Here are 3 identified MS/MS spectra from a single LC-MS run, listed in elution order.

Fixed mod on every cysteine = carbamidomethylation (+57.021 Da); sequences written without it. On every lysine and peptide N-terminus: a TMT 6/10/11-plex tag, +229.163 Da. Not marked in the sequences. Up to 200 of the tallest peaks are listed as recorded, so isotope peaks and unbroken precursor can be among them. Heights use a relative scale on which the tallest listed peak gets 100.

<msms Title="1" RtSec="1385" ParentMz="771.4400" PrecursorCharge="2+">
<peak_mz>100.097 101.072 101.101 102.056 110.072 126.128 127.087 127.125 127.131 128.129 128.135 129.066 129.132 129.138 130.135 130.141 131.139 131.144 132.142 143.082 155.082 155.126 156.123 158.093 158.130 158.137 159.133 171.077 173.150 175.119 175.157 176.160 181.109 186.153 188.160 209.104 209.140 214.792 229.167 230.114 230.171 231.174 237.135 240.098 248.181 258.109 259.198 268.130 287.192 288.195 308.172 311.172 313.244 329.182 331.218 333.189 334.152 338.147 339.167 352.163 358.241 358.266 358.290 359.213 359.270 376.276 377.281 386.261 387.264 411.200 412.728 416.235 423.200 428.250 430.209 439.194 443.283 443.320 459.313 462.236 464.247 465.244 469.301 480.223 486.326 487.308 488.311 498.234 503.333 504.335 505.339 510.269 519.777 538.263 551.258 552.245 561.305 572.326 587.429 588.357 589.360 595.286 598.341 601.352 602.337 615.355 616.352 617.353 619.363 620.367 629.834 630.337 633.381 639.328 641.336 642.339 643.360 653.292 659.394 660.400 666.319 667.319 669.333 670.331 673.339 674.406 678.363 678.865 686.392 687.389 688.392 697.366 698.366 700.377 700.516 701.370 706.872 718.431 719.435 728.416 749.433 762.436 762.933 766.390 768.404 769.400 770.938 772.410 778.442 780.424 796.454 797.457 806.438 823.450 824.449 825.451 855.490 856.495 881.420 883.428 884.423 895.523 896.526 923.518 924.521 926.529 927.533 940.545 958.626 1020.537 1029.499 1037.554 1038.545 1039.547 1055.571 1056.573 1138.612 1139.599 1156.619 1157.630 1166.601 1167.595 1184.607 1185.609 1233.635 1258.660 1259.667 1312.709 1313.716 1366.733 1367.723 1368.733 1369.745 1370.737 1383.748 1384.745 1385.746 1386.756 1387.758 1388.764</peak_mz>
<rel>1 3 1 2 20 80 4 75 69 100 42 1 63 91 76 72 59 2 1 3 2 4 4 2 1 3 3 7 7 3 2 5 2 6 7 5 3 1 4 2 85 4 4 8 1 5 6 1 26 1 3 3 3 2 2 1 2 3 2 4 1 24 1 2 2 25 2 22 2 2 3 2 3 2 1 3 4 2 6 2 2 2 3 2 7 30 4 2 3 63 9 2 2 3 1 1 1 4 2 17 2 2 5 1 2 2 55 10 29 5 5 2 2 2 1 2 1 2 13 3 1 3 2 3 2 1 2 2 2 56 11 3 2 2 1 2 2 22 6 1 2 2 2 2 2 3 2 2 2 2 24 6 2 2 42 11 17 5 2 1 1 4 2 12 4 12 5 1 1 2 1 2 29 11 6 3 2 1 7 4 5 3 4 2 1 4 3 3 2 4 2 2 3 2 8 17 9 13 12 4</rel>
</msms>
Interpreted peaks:
mz,ion
376.276,y1
504.335,y2
619.363,y3
718.431,y4
855.490,y5
428.250,y5^2+
926.529,y6
1055.571,y7
1156.619,y8
287.192,b1
386.261,b2
487.308,b3
616.352,b4
687.389,b5
824.449,b6
412.728,b6^2+
923.518,b7
1038.545,b8
519.777,b8^2+
1166.601,b9
486.326,y2-H2O
601.352,y3-H2O
602.337,y3-NH3
1037.554,y7-H2O
1138.612,y8-H2O
1139.599,y8-NH3
469.301,b3-H2O
598.341,b4-H2O
806.438,b6-H2O
1020.537,b8-H2O
259.198,a1
358.266,a2
459.313,a3
588.357,a4
659.394,a5
796.454,a6
895.523,a7
762.436,p-H2O^2+
181.109,int(AH-CO)
209.104,int(AH)
209.140,int(HV-CO)
237.135,int(HV)
308.172,int(AHV)
338.147,int(EAH)
352.163,int(HVD)
423.200,int(AHVD)
439.194,int(TEAH)
480.223,int(HVDQ)
101.072,immonium Q
102.056,immonium E
110.072,immonium H
230.171,tag ion
126.128,reporter ion
127.125,reporter ion
127.131,reporter ion
128.129,reporter ion
128.135,reporter ion
129.132,reporter ion
129.138,reporter ion
130.135,reporter ion
130.141,reporter ion
131.139,reporter ion
131.144,reporter ion
132.142,reporter ion 13C
231.174,tag ion 13C
288.195,b1 13C
359.270,a2 13C
377.281,y1 13C
387.264,b2 13C
488.311,b3 13C
505.339,y2 13C
589.360,a4 13C
617.353,b4 13C
620.367,y3 13C
660.400,a5 13C
688.392,b5 13C
719.435,y4 13C
762.933,p-H2O^2+ 13C
797.457,a6 13C
825.451,b6 13C
856.495,y5 13C
896.526,a7 13C
924.521,b7 13C
927.533,y6 13C
1039.547,b8 13C
1056.573,y7 13C
1157.630,y8 13C
1167.595,b9 13C
What it could be:
  GVTEAHVDQK 99%
Formula: C61[13C]8H114N16[15N]2O21
Error: +2.6 ppm
Precursor neutral mass: 1540.865 Da

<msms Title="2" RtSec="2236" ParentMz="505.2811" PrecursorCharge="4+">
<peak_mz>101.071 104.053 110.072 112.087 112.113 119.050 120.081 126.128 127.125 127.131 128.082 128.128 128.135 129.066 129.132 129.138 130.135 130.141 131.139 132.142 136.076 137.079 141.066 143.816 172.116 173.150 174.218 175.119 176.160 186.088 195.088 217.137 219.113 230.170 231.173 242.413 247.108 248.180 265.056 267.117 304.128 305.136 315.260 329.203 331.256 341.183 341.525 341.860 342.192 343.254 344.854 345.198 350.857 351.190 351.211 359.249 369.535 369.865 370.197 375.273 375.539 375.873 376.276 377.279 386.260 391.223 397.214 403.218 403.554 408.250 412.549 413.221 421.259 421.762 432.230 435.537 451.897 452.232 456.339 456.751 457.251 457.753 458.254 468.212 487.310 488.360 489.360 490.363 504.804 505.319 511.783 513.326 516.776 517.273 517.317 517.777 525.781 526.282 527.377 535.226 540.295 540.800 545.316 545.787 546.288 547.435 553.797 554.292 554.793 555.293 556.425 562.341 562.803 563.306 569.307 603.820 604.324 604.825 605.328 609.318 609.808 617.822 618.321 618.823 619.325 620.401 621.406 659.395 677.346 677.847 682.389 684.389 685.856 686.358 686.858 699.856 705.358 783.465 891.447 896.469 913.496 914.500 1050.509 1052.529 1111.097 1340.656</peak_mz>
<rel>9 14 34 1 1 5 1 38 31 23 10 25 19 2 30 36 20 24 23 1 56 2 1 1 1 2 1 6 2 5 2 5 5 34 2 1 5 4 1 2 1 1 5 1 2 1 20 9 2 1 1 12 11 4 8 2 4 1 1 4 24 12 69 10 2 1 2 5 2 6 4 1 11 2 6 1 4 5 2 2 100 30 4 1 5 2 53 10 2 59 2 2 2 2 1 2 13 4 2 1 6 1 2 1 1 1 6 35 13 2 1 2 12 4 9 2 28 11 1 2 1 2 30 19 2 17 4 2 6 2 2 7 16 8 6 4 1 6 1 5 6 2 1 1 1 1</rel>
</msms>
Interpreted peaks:
mz,ion
376.276,y1
489.360,y2
620.401,y3
783.465,y4
345.198,b1
432.230,b2
545.316,b3
351.211,b4^2+
913.496,b6
457.251,b6^2+
525.781,b7^2+
350.857,b7^3+
554.292,b8^2+
369.865,b8^3+
618.321,b9^2+
412.549,b9^3+
699.856,b10^2+
359.249,y1-NH3
684.389,b4-NH3
391.223,b5-NH3^2+
896.469,b6-NH3
516.776,b7-H2O^2+
517.273,b7-NH3^2+
609.318,b9-H2O^2+
609.808,b9-NH3^2+
517.317,a3
186.088,int(GQ)
195.088,int(HG)
535.226,int(PDHGQ)
101.071,immonium Q
104.053,immonium M
110.072,immonium H
112.087,immonium R-NH3
136.076,immonium Y
230.170,tag ion
126.128,reporter ion
127.125,reporter ion
127.131,reporter ion
128.128,reporter ion
128.135,reporter ion
129.132,reporter ion
129.138,reporter ion
130.135,reporter ion
130.141,reporter ion
131.139,reporter ion
132.142,reporter ion 13C
137.079,immonium Y 13C
231.173,tag ion 13C
351.190,b7^3+ 13C
370.197,b8^3+ 13C
377.279,y1 13C
457.753,b6^2+ 13C
458.254,b6^2+ 13C2
490.363,y2 13C
517.777,b7-NH3^2+ 13C
526.282,b7^2+ 13C
554.793,b8^2+ 13C
555.293,b8^2+ 13C2
618.823,b9^2+ 13C
619.325,b9^2+ 13C2
621.406,y3 13C
914.500,b6 13C
What it could be:
  DSLRPDHGQYMIK 99%
Formula: C83[13C]8H146N22[15N]2O25S
Error: +6.5 ppm
Precursor neutral mass: 2017.095 Da

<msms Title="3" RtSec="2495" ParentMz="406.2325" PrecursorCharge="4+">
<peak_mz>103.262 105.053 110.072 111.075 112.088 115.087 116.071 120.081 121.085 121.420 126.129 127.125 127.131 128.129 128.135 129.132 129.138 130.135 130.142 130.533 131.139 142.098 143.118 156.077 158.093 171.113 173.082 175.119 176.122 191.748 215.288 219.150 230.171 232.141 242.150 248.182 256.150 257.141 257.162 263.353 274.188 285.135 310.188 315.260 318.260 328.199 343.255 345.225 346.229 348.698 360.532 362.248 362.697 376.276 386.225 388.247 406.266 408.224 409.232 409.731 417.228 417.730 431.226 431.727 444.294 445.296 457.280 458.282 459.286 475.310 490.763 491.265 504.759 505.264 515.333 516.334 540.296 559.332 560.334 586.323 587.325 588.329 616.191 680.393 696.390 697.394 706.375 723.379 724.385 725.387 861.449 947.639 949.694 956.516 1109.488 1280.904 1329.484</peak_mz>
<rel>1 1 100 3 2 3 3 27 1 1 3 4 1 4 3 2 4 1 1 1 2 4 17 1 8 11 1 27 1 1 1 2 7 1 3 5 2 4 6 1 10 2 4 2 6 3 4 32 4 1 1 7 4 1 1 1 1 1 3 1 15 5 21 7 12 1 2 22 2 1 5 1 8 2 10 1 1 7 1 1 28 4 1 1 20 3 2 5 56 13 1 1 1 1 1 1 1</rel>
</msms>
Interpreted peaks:
mz,ion
175.119,y1
274.188,y2
345.225,y3
444.294,y4
515.333,y5
343.255,b1
458.282,b2
587.325,b3
724.385,b4
362.697,b4^2+
861.449,b5
431.226,b5^2+
504.759,b6^2+
158.093,y1-NH3
257.162,y2-NH3
328.199,y3-NH3
706.375,b4-H2O
315.260,a1
559.332,a3
696.390,a4
143.118,int(VA-CO)
171.113,int(VA)
242.150,int(AVA)
257.141,int(HF-CO)
285.135,int(HF)
110.072,immonium H
112.088,immonium R-NH3
120.081,immonium F
230.171,tag ion
126.129,reporter ion
127.125,reporter ion
127.131,reporter ion
128.129,reporter ion
128.135,reporter ion
129.132,reporter ion
129.138,reporter ion
130.135,reporter ion
130.142,reporter ion
131.139,reporter ion
111.075,immonium H 13C
121.085,immonium F 13C
176.122,y1 13C
346.229,y3 13C
431.727,b5^2+ 13C
445.296,y4 13C
459.286,b2 13C
505.264,b6^2+ 13C
516.334,y5 13C
560.334,a3 13C
588.329,b3 13C
697.394,a4 13C
725.387,b4 13C
What it could be:
  IDEHHFVAVAVR 99%
Formula: C71[13C]4H117N20[15N]O19
Error: +4.3 ppm
Precursor neutral mass: 1620.901 Da

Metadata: Organism(s): Mus musculus. Digestion: trypsin. Acquisition instrument: Q Exactive HF.